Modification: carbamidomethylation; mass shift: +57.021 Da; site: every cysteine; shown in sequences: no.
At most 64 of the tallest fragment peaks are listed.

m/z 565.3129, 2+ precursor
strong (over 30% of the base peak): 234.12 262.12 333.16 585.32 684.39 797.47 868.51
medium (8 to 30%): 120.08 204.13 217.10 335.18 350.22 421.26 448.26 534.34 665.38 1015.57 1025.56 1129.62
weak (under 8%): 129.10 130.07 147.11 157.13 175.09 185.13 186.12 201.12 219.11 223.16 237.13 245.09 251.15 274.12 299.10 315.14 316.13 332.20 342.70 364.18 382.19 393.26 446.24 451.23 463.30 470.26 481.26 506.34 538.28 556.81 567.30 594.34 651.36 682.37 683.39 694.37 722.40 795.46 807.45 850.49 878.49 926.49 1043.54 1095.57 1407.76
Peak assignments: 120.08: F immonium, 129.10: y1-H2O, 147.11: y1, 157.13: internal-AI-CO, 185.13: internal-AI, 186.12: y2-H2O, 204.13: y2, 219.11: internal-FA, 223.16: internal-HL-CO, 234.12: a2, 237.13: internal-VH, 245.09: b2-NH3, 251.15: internal-HL, 262.12: b2, 315.14: b3-H2O, 316.13: b3-NH3, 333.16: b3, 335.18: y3, 342.70: y6++, 350.22: internal-IVH, 382.19: internal-HLM, 421.26: internal-AIVH, 446.24: b4, 448.26: y4, 463.30: internal-IVHL, 481.26: internal-VHLM, 556.81: precursor-NH3++, 585.32: y5, 682.37: b6, 684.39: y6, 795.46: b7, 797.47: y7, 868.51: y8, 926.49: b8, 1015.57: y9, 1129.62: precursor
Candidate sequences:
  NFAIVHLMGK - high
Molecular formula: C52H84N14O12S
Theoretical neutral mass: 1128.6114 Da
Error: -0.1 ppm
Explained intensity: 80%
Bonds covered: 9 of 9
Protein's organism: Trichoplusia ni
Order not fixed by the main ion series: none

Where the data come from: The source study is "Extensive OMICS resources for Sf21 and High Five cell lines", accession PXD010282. Species listed for the study: Spodoptera frugiperda and Trichoplusia ni. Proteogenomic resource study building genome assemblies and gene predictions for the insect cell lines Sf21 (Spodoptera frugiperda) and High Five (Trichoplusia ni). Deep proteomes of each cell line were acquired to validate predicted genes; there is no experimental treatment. Experimental condition: strain: High Five; material: cells; extract: tryptic peptides, high pH reversed-phase prefractionated; method: MaxQuant Andromeda peak list, HCD FTMS. Enzyme: trypsin. Note that fragments of known charge are reported as if singly charged.